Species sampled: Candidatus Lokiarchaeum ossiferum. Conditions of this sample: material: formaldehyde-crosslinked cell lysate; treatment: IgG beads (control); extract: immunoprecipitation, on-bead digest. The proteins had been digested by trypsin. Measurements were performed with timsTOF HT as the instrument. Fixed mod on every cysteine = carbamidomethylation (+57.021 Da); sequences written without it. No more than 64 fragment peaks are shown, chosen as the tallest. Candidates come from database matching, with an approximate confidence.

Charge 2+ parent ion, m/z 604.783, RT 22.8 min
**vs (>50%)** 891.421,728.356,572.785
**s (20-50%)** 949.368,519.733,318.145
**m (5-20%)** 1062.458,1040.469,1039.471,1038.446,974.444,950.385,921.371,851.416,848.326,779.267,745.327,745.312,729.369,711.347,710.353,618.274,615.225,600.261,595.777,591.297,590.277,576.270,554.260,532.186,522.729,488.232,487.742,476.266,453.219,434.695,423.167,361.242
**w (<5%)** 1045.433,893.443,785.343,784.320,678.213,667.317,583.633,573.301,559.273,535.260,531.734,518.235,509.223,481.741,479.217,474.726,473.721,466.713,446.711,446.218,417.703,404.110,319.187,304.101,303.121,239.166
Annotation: y3 (361.242) | y4 (476.266) | y5 (591.297) | y6 (728.356) | y7 (891.421) | y7(2+) (446.218) | y8 (1038.446) | y8(2+) (519.733) | y9(2+) (576.270) | b3 (318.145) | b5 (618.274) | b7 (848.326) | b8 (949.368) | b9 (1062.458) | b9(2+) (531.734) | y6-H2O (710.353) | b5-H2O (600.261) | b7-CH4SO (784.320) | b9-H2O(2+) (522.729) | a5 (590.277) | a8 (921.371) | p-CH4SO(2+) (572.785) | p-H2O(2+) (595.777)
Match: GIM(ox)YHDDTIK (very strong)
Formula: C52H81N13O18S
Calculated monoisotopic mass: 1207.5543 Da
Intensity explained: 66%
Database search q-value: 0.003
Source protein: Solute-binding protein family 5 domain-containing protein (NEF87_000722, A0ABY6HPX9)
Protein positions: 345-354
Organism: Candidatus Lokiarchaeum
Measured neutral mass: 1207.551 Da
Residues whose order the peaks leave open: none